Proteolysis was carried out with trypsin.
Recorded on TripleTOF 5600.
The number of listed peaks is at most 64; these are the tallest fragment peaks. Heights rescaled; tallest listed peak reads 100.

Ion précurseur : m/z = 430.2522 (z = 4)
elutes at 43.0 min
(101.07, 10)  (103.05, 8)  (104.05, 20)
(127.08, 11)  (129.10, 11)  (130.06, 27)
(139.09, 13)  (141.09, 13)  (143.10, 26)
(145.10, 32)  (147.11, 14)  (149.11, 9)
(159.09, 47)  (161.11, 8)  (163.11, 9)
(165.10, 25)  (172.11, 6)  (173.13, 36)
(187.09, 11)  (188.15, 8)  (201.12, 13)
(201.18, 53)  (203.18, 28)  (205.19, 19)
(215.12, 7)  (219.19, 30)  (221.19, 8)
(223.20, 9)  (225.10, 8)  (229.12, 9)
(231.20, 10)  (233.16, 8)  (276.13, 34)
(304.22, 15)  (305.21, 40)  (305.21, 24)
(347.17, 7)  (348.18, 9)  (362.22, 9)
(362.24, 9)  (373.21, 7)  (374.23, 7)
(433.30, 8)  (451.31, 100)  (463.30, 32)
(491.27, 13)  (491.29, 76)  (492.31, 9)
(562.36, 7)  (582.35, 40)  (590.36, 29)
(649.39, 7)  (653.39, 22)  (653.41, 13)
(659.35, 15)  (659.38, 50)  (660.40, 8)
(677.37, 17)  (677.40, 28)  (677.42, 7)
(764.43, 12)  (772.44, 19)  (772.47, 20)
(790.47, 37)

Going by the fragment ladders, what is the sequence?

The uncharged mass of the precursor at m/z 430.2522 (4+) is 1716.980 Da.

y ions, from the C-terminus, starting at water plus a proton (19.018):
y1 451.31: +432.29 = K(+304.21)
y2 582.35: +131.04 = M
y3 653.39: +71.04 = A
Subtracting the last y ion from MH+: 1064.60 = a gap (residues unknown)

Starting from a proton (1.007), the b series reads from the N-terminus:
b1 491.29: +490.28 = W with the terminal +304.21
b2 590.36: +99.07 = V
b3 677.40: +87.04 = S
b4 790.47: +113.07 = L/I

Given the precursor mass, the b ion at 790.47 and the y ion at 653.39 break bonds that are 275.13 apart: a mass that would fit F + Q

Result: (itraq8)-WVSL<275.13>AMK(itraq8), incomplete where a mass is shown. L = Leu or Ile.

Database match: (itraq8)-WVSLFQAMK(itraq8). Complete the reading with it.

FQ weighs 275.127, for the gap of 275.13.
Its calculated mass is 1716.985 Da, and the precursor gives 1716.980.

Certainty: 0.99
Ion assignments: 101.07 (imm. Q) | 104.05 (imm. M) | 159.09 (imm. W) | 173.13 (int SL-CO) | 201.12 (int SL) | 276.13 (int FQ) | 451.31 (y1) | 463.30 (a1) | 491.29 (b1) | 562.36 (a2) | 582.35 (y2) | 590.36 (b2) | 649.39 (a3) | 653.39 (y3) | 659.38 (b3-H2O) | 677.40 (b3) | 764.43 (y4-NH3) | 772.47 (b4-H2O) | 790.47 (b4)